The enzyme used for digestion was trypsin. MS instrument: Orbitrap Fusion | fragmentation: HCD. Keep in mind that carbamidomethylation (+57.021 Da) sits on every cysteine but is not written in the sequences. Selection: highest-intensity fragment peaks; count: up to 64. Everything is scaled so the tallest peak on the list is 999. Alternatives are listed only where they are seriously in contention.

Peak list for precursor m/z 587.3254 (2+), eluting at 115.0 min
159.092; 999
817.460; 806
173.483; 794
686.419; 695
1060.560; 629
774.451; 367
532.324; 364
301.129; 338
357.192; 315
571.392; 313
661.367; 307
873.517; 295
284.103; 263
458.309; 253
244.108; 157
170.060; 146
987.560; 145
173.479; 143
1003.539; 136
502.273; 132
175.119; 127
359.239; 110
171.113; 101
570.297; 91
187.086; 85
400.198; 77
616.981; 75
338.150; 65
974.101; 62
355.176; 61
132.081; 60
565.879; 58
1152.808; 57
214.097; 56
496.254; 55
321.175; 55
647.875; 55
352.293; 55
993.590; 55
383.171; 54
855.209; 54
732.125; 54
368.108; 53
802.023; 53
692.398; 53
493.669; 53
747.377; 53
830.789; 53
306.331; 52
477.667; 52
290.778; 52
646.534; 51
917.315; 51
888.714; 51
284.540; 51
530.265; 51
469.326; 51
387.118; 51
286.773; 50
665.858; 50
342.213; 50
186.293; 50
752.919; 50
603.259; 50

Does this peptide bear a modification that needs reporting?
No modification to report.

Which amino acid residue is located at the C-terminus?
R, that is, arginine.

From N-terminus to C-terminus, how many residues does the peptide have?
Its length is 10 residues.

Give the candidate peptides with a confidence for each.
IGWMDIVALR
Posterior probability: 0.99

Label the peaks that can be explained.
imm W 159.092; b2 171.113; y1 175.119; int GW 244.108; y3-NH3 342.213; b3 357.192; y3 359.239; y4 458.309; y8++ 502.273; y5 571.392; b5 603.259; y6 686.419; y7 817.460; y8 1003.539; y9 1060.560
Looks chimeric with: WNVLEPLFR/2 at m/z 587.32, with b2 301.129; b3 400.198; y4 532.324; y5 661.367; y6 774.451; y7 873.517; y8 987.560